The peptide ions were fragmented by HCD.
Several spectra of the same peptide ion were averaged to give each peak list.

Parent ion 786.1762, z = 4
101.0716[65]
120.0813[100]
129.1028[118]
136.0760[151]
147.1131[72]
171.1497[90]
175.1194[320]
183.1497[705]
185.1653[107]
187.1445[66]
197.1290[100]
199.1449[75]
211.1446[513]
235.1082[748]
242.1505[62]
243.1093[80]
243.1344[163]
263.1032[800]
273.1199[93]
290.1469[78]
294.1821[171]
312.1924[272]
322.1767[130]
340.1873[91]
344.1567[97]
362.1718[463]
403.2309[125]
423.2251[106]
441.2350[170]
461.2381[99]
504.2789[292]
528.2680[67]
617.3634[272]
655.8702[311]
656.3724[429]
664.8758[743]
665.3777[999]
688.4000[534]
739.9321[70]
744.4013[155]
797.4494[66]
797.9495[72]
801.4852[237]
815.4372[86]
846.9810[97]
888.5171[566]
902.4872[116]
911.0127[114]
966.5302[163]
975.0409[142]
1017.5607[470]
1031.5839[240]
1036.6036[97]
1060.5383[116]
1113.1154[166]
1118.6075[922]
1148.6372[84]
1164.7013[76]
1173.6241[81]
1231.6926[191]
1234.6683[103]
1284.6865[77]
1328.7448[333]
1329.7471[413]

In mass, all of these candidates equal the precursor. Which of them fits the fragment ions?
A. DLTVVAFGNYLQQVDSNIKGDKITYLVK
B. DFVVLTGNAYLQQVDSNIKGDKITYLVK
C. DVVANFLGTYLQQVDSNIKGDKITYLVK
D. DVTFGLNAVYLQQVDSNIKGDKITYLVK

B; DFVVLTGNAYLQQVDSNIKGDKITYLVK. Matched ions (b and y): 11 for A, 16 for B, 11 for C and 11 for D.

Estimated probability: 99%
Fragment matches: 147.1131 = y1, 312.1924 = y5++, 1036.6036 = y9, 1164.7013 = y10, 739.9321 = y13++, 797.4494 = y14++, 846.9810 = y15++, 911.0127 = y16++, 975.0409 = y17++, 1031.5839 = y18++, 1113.1154 = y19++, 1148.6372 = y20++, 1284.6865 = y23++, 263.1032 = b2, 362.1718 = b3, 461.2381 = b4, 129.1028 = y1-H2O, 966.5302 = y17-NH3++, 235.1082 = a2, 243.1093 = int. GNA, 273.1199 = int. TGN, 344.1567 = int. TGNA, 101.0716 = immonium Q, 120.0813 = immonium F, 136.0760 = immonium Y, 797.9495 = y14++ iso1